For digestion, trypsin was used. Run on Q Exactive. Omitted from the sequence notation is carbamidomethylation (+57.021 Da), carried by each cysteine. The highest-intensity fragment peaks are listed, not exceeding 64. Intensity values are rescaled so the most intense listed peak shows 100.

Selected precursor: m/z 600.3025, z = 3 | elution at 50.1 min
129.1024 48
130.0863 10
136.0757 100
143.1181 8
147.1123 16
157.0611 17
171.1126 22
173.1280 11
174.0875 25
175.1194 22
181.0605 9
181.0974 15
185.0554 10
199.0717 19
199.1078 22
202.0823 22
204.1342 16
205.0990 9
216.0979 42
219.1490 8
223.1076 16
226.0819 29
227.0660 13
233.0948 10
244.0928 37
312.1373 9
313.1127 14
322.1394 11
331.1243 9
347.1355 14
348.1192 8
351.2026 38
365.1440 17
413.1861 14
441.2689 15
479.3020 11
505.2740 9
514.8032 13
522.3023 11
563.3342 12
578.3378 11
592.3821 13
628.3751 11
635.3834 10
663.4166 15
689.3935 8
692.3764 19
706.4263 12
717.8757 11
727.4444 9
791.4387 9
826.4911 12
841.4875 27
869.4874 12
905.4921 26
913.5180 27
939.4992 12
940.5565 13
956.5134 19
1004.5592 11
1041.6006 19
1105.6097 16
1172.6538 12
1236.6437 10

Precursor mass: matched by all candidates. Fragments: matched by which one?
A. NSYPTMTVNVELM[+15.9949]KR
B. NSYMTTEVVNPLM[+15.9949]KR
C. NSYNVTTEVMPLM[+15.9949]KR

A = NSYPTMTVNVELM[+15.9949]KR. b and y ions matched to peaks: 11 for A, 5 for B and 6 for C.

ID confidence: 90%
Fragment ions:
m/z 175.1194: y1
m/z 563.3342: y4
m/z 692.3764: y5
m/z 791.4387: y6
m/z 905.4921: y7
m/z 1004.5592: y8
m/z 1105.6097: y9
m/z 1236.6437: y10
m/z 717.8757: y12^2+
m/z 202.0823: b2
m/z 365.1440: b3
m/z 628.3751: y5-CH4SO
m/z 727.4444: y6-CH4SO
m/z 841.4875: y7-CH4SO
m/z 940.5565: y8-CH4SO
m/z 1041.6006: y9-CH4SO
m/z 1172.6538: y10-CH4SO
m/z 185.0554: b2-NH3
m/z 347.1355: b3-H2O
m/z 348.1192: b3-NH3
m/z 174.0875: a2
m/z 136.0757: imm. Y